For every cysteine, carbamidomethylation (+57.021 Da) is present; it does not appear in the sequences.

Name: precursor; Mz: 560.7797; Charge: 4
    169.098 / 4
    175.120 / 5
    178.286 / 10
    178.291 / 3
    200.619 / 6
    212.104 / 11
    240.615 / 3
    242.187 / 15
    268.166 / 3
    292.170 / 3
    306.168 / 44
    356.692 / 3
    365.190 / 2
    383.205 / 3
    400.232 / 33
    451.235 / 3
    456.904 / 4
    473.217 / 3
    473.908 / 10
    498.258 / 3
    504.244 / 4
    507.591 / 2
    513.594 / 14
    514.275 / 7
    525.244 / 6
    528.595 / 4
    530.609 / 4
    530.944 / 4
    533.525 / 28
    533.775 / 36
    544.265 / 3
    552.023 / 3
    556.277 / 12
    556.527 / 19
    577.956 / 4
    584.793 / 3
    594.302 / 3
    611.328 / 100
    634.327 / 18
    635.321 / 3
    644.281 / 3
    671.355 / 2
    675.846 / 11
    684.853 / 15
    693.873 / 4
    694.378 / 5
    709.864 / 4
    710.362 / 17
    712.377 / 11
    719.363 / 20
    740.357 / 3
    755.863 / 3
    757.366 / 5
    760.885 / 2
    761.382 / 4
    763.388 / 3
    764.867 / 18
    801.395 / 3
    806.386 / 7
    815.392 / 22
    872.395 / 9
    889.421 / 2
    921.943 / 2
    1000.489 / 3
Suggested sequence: ATYHGNIDKPAVTCTPNPQR
Probability: 99%
Mods: only the fixed ones; Calculated monoisotopic mass: 2239.0804 Da; Error: +4.1 ppm; Intensity explained: 62%; Precursor neutral mass: 2239.090 Da; Stretches of unproven order: A1-H4, G5-N6, P10-A11, P18-Q19
Labelled peaks: 169.098 int PA, 175.120 y1, 200.619 y3^2+, 212.104 int PN, 268.166 int PAV, 306.168 y5^2+, 356.692 y6^2+, 383.205 y3-NH3, 400.232 y3, 456.904 b13^3+, 473.217 b4, 514.275 y4, 556.277 p-H2O^4+, 556.527 p-NH3^4+, 584.793 b11^2+, 594.302 y5-NH3, 611.328 y5, 634.327 b12^2+, 644.281 b6, 675.846 b13-H2O^2+, 684.853 b13^2+, 712.377 y6, 755.863 b14-H2O^2+, 757.366 b7, 764.867 b14^2+, 806.386 b15-H2O^2+, 815.392 b15^2+, 872.395 b8, 1000.489 b9

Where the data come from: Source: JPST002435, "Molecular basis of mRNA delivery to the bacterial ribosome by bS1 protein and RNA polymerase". This sample is of Escherichia coli origin. Proteolysis: trypsin. Tandem mass spectra were obtained on Orbitrap Fusion Lumos by means of HCD fragmentation.